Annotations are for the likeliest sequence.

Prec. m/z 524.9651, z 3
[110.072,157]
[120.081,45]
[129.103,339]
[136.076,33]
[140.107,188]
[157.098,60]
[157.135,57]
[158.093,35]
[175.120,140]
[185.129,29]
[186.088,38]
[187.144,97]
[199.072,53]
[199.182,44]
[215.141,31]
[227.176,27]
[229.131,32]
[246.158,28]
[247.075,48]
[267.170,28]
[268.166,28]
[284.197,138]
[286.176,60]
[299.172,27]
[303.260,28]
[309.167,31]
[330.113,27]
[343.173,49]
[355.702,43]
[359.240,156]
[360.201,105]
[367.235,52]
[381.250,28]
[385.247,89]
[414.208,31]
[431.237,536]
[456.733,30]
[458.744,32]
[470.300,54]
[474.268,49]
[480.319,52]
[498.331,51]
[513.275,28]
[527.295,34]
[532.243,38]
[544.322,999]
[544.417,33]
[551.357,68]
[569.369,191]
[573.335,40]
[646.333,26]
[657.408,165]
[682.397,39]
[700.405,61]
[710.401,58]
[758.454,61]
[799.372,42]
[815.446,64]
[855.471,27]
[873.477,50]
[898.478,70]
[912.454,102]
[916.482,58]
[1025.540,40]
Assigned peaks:
175.120 → y(1)
246.158 → y(2)
360.201 → y(3)
431.237 → y(4)
544.322 → y(5)
657.408 → y(6)
758.454 → y(7)
873.477 → y(8)
284.197 → b(2)
385.247 → b(3)
498.331 → b(4)
569.369 → b(5)
700.405 → b(6)
815.446 → b(7)
916.482 → b(8)
458.744 → b(8)^2
158.093 → y(1)-NH3
229.131 → y(2)-NH3
343.173 → y(3)-NH3
414.208 → y(4)-NH3
527.295 → y(5)-NH3
855.471 → y(8)-H2O
267.170 → b(2)-NH3
367.235 → b(3)-H2O
480.319 → b(4)-H2O
551.357 → b(5)-H2O
682.397 → b(6)-H2O
898.478 → b(8)-H2O
157.135 → internal LA-CO
185.129 → internal LA
186.088 → internal AN
187.144 → internal TL-CO
199.182 → internal IL-CO
215.141 → internal TL
227.176 → internal IL
247.075 → internal MD
268.166 → internal K(+56.03)T-H2O
286.176 → internal K(+56.03)T
299.172 → internal LAN
470.300 → internal K(+56.03)TLA
Ranked matches:
1. VK(+56.03)TLAMDTILANAR - 85%
Matched intensity: 70%
Backbone bonds with an ion: 12 of 13
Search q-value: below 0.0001
Observed mass: 1571.873 Da

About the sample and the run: Organism: Homo sapiens. Sample conditions: strain: U2OS; material: cells (histone gel bands from total extract). The digestion used trypsin. Acquisition: HCD on Q Exactive HF.